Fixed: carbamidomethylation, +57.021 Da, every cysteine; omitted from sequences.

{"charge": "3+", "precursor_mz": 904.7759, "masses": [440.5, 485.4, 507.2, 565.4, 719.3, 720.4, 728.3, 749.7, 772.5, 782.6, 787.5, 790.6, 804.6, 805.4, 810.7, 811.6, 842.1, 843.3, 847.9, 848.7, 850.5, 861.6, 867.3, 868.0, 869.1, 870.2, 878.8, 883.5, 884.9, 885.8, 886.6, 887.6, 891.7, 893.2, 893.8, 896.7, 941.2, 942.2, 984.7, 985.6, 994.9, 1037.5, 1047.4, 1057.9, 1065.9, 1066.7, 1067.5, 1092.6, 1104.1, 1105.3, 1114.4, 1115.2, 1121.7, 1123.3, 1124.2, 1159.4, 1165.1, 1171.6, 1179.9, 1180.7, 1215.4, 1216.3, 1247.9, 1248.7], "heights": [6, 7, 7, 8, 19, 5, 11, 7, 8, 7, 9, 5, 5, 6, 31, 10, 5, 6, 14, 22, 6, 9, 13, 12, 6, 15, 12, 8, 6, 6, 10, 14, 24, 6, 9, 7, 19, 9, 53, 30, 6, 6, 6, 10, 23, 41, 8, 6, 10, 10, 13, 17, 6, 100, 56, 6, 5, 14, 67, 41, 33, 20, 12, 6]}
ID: LGLALNYSVFHYEIMNKPDEACK (secure)
Mods: only the fixed ones; Monoisotopic mass: 2711.3087 Da; Explained intensity: 42%; Bonds covered: 10 of 22; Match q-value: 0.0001; Residues whose order the peaks leave open: L1-L3, F10-I14, M15-K17, P18-D19, E20-K23
Fragment assignments: y4 (507.2), y6 (719.3), y9 (1092.6), y14^2+ (891.7), y15^2+ (941.2), y16^2+ (984.7), y17^2+ (1065.9), y18^2+ (1123.3), y19^2+ (1179.9), y20^2+ (1215.4), b6-NH3 (565.4), b7-NH3 (728.3), b14^2+ or y20^3+ (810.7), y22^3+ or b15-H2O^2+ (867.3), y6 iso1 (720.4)

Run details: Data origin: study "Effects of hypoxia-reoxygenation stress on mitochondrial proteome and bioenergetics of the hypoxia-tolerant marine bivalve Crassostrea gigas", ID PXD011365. The sample was taken from Magallana gigas. The sample: material: gill mitochondria; extract: phosphoprotein-enriched mitochondrial proteins. The proteins had been digested by trypsin. Expect fragment mass errors of up to 0.5 m/z.